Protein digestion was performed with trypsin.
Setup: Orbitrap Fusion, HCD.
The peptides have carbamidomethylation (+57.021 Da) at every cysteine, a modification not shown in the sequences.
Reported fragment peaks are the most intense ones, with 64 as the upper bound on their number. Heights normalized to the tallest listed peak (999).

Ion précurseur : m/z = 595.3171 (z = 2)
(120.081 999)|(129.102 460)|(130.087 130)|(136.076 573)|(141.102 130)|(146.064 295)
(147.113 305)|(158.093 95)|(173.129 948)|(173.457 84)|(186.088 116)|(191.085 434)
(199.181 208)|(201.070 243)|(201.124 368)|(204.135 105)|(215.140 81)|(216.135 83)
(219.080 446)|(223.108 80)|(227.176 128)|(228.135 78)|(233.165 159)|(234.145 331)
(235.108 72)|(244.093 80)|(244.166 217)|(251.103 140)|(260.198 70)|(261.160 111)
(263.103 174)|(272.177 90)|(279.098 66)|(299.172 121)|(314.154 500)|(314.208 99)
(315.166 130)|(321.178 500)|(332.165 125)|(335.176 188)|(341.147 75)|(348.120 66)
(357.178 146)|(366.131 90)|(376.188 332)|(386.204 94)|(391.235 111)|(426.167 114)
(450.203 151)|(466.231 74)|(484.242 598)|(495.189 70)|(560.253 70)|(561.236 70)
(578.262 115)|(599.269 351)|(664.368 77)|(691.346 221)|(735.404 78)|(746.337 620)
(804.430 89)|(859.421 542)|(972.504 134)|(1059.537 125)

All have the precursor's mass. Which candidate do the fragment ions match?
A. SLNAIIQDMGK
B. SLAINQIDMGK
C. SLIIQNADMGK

A.

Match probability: 0.99
Peak identities:
* 129.102 = y1-H2O
* 130.087 = y1-NH3
* 147.113 = y1
* 173.129 = a2
* 201.124 = b2
* 204.135 = y2
* 299.172 = internal LNA
* 315.166 = b3
* 335.176 = y3
* 357.178 = internal IQD
* 386.204 = b4
* 450.203 = y4
* 560.253 = y5-H2O
* 561.236 = y5-NH3
* 578.262 = y5
* 691.346 = y6
* 804.430 = y7
Apparently also in the isolation window: MSILFDYSSK (2+, m/z 595.79): b2 219.080, y2 234.145, y3 321.178, b3 332.165, y4 484.242, y5 599.269, y6 746.337, y7 859.421, y8 972.504, y9 1059.537